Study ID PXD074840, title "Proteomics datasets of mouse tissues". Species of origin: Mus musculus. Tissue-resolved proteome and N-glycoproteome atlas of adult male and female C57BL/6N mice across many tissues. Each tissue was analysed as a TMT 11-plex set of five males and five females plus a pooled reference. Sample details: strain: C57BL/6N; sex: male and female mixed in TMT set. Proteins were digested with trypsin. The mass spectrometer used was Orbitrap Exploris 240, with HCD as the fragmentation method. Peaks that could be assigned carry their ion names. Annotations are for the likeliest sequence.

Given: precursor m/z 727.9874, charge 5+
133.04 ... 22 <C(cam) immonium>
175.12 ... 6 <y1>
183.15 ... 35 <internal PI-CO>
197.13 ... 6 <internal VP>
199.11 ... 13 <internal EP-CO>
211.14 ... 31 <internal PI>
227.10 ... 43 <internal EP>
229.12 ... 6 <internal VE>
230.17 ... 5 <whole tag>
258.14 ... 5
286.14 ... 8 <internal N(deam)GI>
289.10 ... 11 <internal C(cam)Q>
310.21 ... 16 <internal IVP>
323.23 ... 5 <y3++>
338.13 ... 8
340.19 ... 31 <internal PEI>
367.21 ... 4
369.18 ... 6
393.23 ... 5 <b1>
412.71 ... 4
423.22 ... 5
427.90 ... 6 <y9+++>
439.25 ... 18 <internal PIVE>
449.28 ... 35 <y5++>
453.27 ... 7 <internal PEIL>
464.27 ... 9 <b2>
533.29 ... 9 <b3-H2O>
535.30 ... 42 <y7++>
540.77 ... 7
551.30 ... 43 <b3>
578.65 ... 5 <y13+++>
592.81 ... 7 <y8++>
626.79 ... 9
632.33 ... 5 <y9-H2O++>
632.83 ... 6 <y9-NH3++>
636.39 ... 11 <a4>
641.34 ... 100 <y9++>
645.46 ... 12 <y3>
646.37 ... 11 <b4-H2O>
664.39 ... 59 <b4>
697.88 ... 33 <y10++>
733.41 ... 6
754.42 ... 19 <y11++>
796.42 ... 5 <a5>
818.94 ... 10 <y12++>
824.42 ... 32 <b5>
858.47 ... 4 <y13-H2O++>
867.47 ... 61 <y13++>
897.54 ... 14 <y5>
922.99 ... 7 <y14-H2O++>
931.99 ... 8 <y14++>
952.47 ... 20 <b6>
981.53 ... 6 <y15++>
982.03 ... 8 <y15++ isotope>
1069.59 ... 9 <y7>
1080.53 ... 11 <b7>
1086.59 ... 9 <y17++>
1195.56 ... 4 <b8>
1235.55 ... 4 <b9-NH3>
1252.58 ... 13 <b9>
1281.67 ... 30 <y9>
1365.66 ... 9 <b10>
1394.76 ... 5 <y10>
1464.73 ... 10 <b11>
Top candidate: (tmt)-YASIC(cam)QQN(deam)GIVPIVEPEILPDGDHDLK(tmt)R
Confidence: near certain, 98%
Molecular formula: C155[13C]8H261N39[15N]2O50S
Calculated mass: 3634.9071 Da
Precursor mass error: -1.8 ppm
Intensity explained: 95%
Bonds covered: 23 of 27
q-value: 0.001
Residues the ladder does not order: P12-I13, G22-D23, H24-D25, L26-K27